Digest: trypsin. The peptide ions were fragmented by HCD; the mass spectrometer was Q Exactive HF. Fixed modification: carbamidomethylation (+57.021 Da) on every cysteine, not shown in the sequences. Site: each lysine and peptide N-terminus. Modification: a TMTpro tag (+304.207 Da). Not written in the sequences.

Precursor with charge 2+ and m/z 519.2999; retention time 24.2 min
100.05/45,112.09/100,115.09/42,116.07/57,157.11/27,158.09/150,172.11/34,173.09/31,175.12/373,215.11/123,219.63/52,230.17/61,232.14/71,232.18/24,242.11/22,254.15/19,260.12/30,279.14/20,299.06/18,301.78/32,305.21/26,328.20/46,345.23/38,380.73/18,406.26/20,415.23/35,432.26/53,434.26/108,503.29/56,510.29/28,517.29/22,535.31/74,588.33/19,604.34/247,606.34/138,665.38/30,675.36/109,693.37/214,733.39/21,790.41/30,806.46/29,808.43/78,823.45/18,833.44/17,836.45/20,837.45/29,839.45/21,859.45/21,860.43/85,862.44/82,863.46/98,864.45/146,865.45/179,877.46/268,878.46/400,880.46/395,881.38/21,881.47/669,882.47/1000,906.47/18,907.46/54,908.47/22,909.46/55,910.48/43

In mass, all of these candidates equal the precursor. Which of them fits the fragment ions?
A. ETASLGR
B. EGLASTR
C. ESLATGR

Best fit: A

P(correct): 99%
Ions assigned:
| m/z | ion |
|---|---|
| 112.09 | immonium R-NH3 |
| 157.11 | y1-H2O+ |
| 158.09 | y1-NH3+ |
| 175.12 | y1+ |
| 215.11 | y2-NH3+ |
| 232.14 | y2+ |
| 242.11 | internal-TAS-H2O |
| 260.12 | internal-TAS |
| 305.21 | tag ion |
| 328.20 | y3-NH3+ |
| 345.23 | y3+ |
| 406.26 | a1+ |
| 415.23 | y4-NH3+ |
| 432.26 | y4+ |
| 434.26 | b1+ |
| 503.29 | y5+ |
| 510.29 | precursor-H2O++ |
| 517.29 | b2-H2O+ |
| 535.31 | b2+ |
| 588.33 | b3-H2O+ |
| 604.34 | y6+ |
| 606.34 | b3+ |
| 665.38 | a4+ |
| 675.36 | b4-H2O+ |
| 693.37 | b4+ |
| 806.46 | b5+ |